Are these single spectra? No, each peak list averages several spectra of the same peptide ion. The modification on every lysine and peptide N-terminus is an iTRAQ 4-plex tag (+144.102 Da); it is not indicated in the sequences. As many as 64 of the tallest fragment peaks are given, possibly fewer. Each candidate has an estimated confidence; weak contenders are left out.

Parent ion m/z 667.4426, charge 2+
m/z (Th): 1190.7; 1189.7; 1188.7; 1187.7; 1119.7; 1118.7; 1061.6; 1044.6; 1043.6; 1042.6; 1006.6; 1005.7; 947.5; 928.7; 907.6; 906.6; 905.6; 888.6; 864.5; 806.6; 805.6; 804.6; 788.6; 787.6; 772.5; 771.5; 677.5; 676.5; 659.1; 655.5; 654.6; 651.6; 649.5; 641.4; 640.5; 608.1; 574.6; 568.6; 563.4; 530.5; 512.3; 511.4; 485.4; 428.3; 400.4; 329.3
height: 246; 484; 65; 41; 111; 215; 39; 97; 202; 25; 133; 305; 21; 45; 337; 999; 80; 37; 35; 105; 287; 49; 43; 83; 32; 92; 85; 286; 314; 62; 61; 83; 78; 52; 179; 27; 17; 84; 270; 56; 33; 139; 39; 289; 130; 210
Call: ALVTELKK [very high, 99%]
Modifications: only the fixed ones; Formula: C53[13C]9H112N13[15N]3O15; Explained intensity: 69%; Source protein: Chaperonin 60 subunit beta 1, chloroplastic (CPN60B1, P21240); Position in protein: 181-188; Organism: Arabidopsis thaliana; Stretches of unproven order: none
Labelled peaks:
mz,ion
563.4,y_2
676.5,y_3
805.6,y_4
906.6,y_5
1005.7,y_6
1118.7,y_7
329.3,b_2
428.3,b_3
771.5,b_6
1043.6,b_7
787.6,y_4-H2O
888.6,y_5-H2O
511.4,b_4-H2O
640.5,b_5-H2O
400.4,a_3
512.3,b_4-H2O+i
677.5,y_3+i
772.5,b_6+i
806.6,y_4+i
907.6,y_5+i
1006.6,y_6+i
1044.6,b_7+i
1119.7,y_7+i

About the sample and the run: The sample was prepared from Arabidopsis thaliana. Fragmentation: CID. Fragment m/z values are accurate only to about 0.5.